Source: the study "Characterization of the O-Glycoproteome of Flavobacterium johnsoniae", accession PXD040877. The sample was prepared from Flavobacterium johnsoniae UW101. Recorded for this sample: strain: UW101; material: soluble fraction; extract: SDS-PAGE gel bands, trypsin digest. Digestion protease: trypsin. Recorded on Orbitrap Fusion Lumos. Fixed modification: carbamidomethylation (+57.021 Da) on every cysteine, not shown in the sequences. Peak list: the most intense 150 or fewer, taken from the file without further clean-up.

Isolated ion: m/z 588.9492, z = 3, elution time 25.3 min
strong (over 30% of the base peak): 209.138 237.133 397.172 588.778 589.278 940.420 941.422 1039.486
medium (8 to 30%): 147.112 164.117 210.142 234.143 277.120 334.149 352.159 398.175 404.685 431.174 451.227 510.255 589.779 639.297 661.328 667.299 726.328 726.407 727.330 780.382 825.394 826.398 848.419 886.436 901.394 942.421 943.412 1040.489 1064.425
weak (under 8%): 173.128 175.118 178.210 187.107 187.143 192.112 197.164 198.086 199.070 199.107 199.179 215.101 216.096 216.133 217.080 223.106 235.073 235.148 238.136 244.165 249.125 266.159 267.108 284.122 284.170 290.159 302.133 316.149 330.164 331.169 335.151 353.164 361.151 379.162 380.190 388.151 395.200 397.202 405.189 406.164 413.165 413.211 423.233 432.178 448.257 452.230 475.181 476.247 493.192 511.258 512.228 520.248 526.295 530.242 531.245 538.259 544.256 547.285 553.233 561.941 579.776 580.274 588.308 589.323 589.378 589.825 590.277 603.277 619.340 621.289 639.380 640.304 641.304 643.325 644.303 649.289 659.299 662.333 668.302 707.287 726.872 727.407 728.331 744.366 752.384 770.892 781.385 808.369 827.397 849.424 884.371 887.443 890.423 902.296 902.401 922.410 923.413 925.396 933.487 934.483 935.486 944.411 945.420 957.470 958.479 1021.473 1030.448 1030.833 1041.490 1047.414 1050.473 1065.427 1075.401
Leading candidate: KAM(diox)LANM(ox)ACSLIEHK - long shot, 35%; something unlisted - likely, 65%
Peaks accounted for:
y1: 147.112
y2: 284.170
y3: 413.211
y4: 526.295
y5: 639.380
y6: 726.407
y7: 886.436
y8: 957.470
b4: 476.247
b5: 547.285
b6: 661.328
b7: 808.369
b7^2: 404.685
y2-18: 266.159
y3-18: 395.200
b6-18: 643.325
b6-17: 644.303
b7-64: 744.366
a4: 448.257
b7^2 iso1: 405.189
b6 iso1: 662.333
y6 iso1: 727.407
y7 iso1: 887.443
y8 iso1: 958.479